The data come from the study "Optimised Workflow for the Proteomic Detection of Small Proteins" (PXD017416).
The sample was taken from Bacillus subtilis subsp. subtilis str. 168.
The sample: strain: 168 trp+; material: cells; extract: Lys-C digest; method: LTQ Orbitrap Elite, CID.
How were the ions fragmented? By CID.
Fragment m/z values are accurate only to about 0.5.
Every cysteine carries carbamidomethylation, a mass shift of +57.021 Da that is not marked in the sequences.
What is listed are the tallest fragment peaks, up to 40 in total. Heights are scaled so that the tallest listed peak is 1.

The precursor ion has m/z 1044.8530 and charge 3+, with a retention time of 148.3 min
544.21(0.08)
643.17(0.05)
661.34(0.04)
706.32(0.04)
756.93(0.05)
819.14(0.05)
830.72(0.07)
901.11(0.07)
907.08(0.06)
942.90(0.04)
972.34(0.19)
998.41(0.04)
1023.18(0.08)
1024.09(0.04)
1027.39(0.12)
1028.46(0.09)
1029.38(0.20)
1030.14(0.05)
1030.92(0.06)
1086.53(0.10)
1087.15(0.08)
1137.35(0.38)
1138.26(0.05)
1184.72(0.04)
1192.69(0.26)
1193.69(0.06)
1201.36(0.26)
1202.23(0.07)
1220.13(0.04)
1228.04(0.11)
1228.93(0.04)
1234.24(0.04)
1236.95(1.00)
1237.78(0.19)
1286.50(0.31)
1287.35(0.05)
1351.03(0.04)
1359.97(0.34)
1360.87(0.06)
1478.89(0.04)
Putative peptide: EDGIFVAQTDNPWFTPELITNVQRDVK, probable, 90%
PTMs: none
Theoretical neutral mass: 3131.5564 Da
Share of listed intensity explained: 66%
Backbone bonds with an ion: 12 of 26
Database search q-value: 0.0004
Order not fixed by the main ion series: E1-I4, P12-W13, P16-L18, I19-K27
Peaks accounted for: 544.21 -> b(5)-H2O; 661.34 -> b(6); 706.32 -> y(12)(2+); 756.93 -> y(13)(2+); 830.72 -> y(14)(2+); 907.08 -> y(23)(3+); 972.34 -> y(16)(2+); 1029.38 -> y(17)(2+); 1030.92 -> b(18)(2+); 1086.53 -> y(18)(2+); 1137.35 -> y(19)(2+); 1201.36 -> y(20)(2+); 1228.04 -> y(21)-H2O(2+) or y(21)-NH3(2+); 1236.95 -> y(21)(2+); 1286.50 -> y(22)(2+); 1359.97 -> y(23)(2+)